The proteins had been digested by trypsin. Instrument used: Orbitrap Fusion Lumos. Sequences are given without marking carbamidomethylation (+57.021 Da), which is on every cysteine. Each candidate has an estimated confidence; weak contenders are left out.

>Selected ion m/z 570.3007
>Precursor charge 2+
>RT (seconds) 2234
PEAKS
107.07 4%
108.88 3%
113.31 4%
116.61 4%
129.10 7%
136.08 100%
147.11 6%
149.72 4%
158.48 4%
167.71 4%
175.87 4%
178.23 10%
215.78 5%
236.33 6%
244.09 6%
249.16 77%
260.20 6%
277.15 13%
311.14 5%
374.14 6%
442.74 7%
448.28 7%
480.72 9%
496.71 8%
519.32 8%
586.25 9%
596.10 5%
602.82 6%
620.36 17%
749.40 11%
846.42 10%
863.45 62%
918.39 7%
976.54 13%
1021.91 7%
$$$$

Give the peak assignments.
147.11 (y1 +K), 260.20 (y2 +I), 448.28 (y4 +ST), 519.32 (y5 +A), 620.36 (y6 +T), 749.40 (y7 +E), 863.45 (y8 +N), 976.54 (y9 +L), 277.15 (b2 +YL), 129.10 (y1-H2O), 846.42 (y8-NH3), 249.16 (a2), 244.09 (internal-NE), 136.08 (Y immonium)

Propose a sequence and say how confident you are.
YLNETASTIK, 99%

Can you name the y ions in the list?
y1, y2, y4, y5, y6, y7, y8 and y9.

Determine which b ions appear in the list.
b2.